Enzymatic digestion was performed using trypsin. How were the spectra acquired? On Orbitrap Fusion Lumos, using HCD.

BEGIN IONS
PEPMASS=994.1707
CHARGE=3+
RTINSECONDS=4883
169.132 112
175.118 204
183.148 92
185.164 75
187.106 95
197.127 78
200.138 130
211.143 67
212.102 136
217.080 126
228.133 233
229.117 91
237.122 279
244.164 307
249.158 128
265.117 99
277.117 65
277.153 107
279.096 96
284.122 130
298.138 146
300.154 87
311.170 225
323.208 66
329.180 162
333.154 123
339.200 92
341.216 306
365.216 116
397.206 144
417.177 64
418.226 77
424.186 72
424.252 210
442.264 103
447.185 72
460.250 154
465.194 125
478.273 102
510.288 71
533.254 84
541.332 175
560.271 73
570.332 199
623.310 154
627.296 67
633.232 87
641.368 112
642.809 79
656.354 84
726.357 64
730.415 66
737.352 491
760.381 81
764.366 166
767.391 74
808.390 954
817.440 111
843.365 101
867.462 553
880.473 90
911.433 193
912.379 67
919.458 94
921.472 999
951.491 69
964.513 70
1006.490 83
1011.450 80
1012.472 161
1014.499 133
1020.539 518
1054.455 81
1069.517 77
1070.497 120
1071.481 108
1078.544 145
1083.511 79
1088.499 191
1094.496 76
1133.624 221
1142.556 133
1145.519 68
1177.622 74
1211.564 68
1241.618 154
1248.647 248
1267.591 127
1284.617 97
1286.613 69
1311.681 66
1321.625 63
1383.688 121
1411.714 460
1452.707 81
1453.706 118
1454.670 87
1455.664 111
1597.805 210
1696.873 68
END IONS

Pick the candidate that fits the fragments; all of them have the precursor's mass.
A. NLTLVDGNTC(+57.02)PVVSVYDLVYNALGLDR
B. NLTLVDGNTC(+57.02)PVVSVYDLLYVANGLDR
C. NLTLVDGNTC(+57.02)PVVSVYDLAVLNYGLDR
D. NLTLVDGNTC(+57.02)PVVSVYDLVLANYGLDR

Selected: D, NLTLVDGNTC(+57.02)PVVSVYDLVLANYGLDR. b and y ions with a match: 17 for A, 16 for B, 18 for C and 20 for D.

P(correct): 0.99
Peak labels:
- y1, 175.12
- y4, 460.25
- y5, 623.31
- y6, 737.35
- y7, 808.39
- y8, 921.47
- y9, 1020.54
- y10, 1133.62
- y11, 1248.65
- y12, 1411.71
- y14, 1597.81
- y15, 1696.87
- b2, 228.13
- b3, 329.18
- b4, 442.26
- b5, 541.33
- b6, 656.35
- b10, 1088.50
- b12, 1284.62
- b13, 1383.69
- b3-H2O, 311.17
- b4-H2O, 424.25
- b9-NH3, 911.43
- b10-H2O, 1070.50
- b10-NH3, 1071.48
- b12-NH3, 1267.59
- b14-H2O, 1452.71
- a2, 200.14
- int PV-CO, 169.13
- int VS, 187.11
- int PV, 197.13
- int DL, 229.12
- int YD, 279.10
- int SVYD, 465.19
- b14-H2O M+1, 1453.71